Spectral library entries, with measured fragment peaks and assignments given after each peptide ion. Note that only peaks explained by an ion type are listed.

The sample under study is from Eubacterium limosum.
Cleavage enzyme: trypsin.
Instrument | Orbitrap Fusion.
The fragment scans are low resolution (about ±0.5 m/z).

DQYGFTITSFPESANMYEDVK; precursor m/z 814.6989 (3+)
(361.3, 4) (y3)
(490.3, 7) (y4)
(611.3, 17) (b5)
(612.4, 7) (b5 isotope)
(642.0, 100) (y11^2)
(653.5, 18) (y5)
(712.3, 5) (b6)
(715.6, 26) (y12^2)
(759.2, 16) (y13^2)
(764.1, 16) (b14-18^2)
(784.3, 5) (y6)
(807.5, 8) (b7-18)
(825.4, 15) (b7)
(826.5, 8) (b7 isotope)
(895.7, 22) (b16^2)
(898.5, 21) (y7)
(899.5, 10) (y7 isotope)
(916.4, 14) (y16^2)
(926.5, 9) (b8)
(968.1, 4) (b17-18^2)
(969.5, 7) (y8)
(995.5, 8) (b9-18)
(1013.6, 4) (b9)
(1018.7, 12) (y18^2)
(1056.5, 9) (y9)
(1099.1, 4) (b19^2)
(1100.3, 25) (y19^2)
(1139.8, 13) (b20-18^2)
(1142.6, 17) (b10-18)
(1143.6, 12) (b10-18 isotope)
(1148.7, 35) (b20^2)
(1160.6, 29) (b10)
(1161.6, 12) (b10 isotope)
(1282.6, 29) (y11)
(1283.6, 23) (y11 isotope)
How sure: confident, 99%

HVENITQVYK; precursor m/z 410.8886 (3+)
(147.0, 2) (y1)
(269.1, 3) (y4^2)
(297.2, 22) (b5^2)
(310.2, 6) (y2)
(319.8, 21) (y5^2)
(347.8, 40) (b6^2)
(376.5, 100) (y6^2)
(402.9, 4) (b7-18^2)
(405.1, 54) (prec-18^3)
(461.3, 9) (b8^2)
(480.2, 32) (b4)
(481.2, 7) (b4 isotope)
(537.3, 23) (y4)
(542.8, 5) (b9^2)
(593.2, 14) (b5)
(594.2, 5) (b5 isotope)
(638.3, 47) (y5)
(639.3, 13) (y5 isotope)
(694.3, 1) (b6)
How sure: confident, 99%

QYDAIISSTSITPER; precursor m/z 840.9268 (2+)
(401.1, 66) (y3)
(502.3, 100) (y4)
(591.2, 18) (b5)
(702.3, 37) (y6)
(704.5, 22) (b6)
(890.6, 28) (y8)
(977.5, 76) (y9)
(978.7, 41) (y9 isotope)
(1090.4, 31) (y10)
(1161.5, 33) (b11-18)
(1162.6, 45) (b11-17)
(1280.5, 28) (b12)
How sure: confident, 99%

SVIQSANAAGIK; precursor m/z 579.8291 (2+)
(187.0, 7) (b2)
(242.1, 11) (y2-18)
(317.1, 17) (y3)
(428.4, 8) (b4)
(459.3, 7) (y5)
(486.9, 100) (y10^2)
(498.3, 15) (b5-17)
(515.3, 7) (b5)
(568.3, 38) (b6-18)
(570.7, 25) (prec-18^2)
(573.4, 53) (y6)
(644.3, 10) (y7)
(731.4, 31) (y8)
(732.4, 17) (y8 isotope)
(771.3, 3) (b8)
(842.4, 14) (b9)
(843.5, 4) (b9 isotope)
(859.4, 33) (y9)
(860.3, 14) (y9 isotope)
(972.5, 11) (y10)
(973.5, 8) (y10 isotope)
(995.5, 4) (b11-17)
(1012.5, 11) (b11)
(1013.5, 7) (b11 isotope)
How sure: confident, 99%

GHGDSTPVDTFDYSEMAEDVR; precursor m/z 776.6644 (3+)
(274.2, 21) (y2)
(389.2, 22) (y3)
(518.2, 45) (y4)
(519.2, 9) (y4 isotope)
(548.9, 15) (b11-18^2)
(555.2, 6) (b6)
(557.7, 10) (b11^2)
(589.2, 40) (y5)
(590.3, 14) (y5 isotope)
(615.5, 16) (b12^2)
(687.9, 16) (b13-18^2)
(697.0, 30) (b13^2)
(720.3, 30) (y6)
(721.2, 13) (y6 isotope)
(740.2, 18) (b14^2)
(796.0, 17) (b15-18^2)
(805.0, 40) (b15^2)
(849.3, 21) (y7)
(850.3, 7) (y7 isotope)
(861.2, 11) (b16-18^2)
(870.5, 41) (b16^2)
(897.1, 30) (b17-18^2)
(906.0, 55) (b17^2)
(936.3, 35) (y8)
(937.3, 12) (y8 isotope)
(961.5, 12) (b18-18^2)
(970.6, 54) (b18^2)
(1019.0, 7) (b19-18^2)
(1028.0, 49) (b19^2)
(1068.6, 31) (b20-18^2)
(1077.6, 100) (b20^2)
(1099.4, 9) (y9)
(1214.4, 18) (y10)
(1215.4, 11) (y10 isotope)
How sure: confident, 99%